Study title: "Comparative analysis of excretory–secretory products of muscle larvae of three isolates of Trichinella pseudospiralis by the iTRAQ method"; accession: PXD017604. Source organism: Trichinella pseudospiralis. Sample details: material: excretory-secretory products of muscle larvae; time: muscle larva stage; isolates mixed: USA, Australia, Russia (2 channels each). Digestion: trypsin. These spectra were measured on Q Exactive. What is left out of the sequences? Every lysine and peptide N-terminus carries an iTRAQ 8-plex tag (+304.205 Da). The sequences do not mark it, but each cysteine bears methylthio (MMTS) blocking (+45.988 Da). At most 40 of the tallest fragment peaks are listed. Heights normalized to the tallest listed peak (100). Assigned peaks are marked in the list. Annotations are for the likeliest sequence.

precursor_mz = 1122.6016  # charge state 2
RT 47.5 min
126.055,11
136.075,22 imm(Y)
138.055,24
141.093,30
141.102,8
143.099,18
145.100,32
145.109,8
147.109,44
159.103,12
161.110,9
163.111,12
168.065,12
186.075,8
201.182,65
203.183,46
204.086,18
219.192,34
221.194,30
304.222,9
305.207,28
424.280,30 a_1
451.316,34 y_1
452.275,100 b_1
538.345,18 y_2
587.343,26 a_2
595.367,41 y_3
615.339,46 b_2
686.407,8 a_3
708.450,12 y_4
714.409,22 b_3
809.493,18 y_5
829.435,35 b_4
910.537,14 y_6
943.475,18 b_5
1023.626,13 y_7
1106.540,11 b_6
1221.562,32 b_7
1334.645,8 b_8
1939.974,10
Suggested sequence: FYVDNYDLTTLGSK (confident, 99%)
Modifications: only the fixed ones
Chemical formula: C89[13C]14H158N22[15N]2O31
Theoretical neutral mass: 2243.1935 Da
Bond coverage: 13 of 13
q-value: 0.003
Measured neutral mass: 2243.189 Da
Stretches of unproven order: none